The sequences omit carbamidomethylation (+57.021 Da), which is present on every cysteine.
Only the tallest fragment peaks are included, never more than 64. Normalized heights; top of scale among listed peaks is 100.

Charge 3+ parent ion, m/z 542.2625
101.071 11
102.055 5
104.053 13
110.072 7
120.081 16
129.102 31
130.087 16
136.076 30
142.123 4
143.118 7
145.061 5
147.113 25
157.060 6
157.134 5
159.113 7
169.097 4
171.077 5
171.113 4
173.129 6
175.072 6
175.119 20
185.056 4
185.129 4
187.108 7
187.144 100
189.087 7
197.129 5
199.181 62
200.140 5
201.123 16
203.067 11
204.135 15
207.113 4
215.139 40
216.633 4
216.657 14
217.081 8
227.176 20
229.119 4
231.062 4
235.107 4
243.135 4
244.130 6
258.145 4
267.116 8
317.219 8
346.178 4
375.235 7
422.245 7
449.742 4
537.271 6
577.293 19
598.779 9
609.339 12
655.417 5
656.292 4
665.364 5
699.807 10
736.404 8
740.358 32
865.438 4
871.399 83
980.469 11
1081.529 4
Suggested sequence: LLSDN[Deamidated]TDEAKDFQK
Confidence: very strong
Runners-up: none in contention
PTMs: deamidation on N5 | Molecular formula: C69H109N17O28 | Mass error: +1.8 ppm | Explained intensity: 31% | Bond coverage: 11 of 13 | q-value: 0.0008 | Observed mass: 1623.766 Da | Order not fixed by the main ion series: F12-Q13
Interpreted peaks: {"101.07": "imm Q", "102.06": "imm E", "120.08": "imm F", "129.10": "y1-H2O", "130.09": "y1-NH3", "147.11": "y1", "199.18": "a2", "227.18": "b2", "258.15": "y2-NH3", "422.25": "y3", "537.27": "y4", "598.78": "y10^2", "656.29": "y11^2", "665.36": "y5", "699.81": "y12^2", "736.40": "y6", "865.44": "y7", "980.47": "y8", "1081.53": "y9"}

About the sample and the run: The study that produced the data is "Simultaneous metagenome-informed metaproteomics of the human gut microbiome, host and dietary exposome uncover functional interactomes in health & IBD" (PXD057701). Organisms in this study: Homo sapiens and Mus musculus. Digestion enzyme: trypsin. Peptide fragmentation: HCD.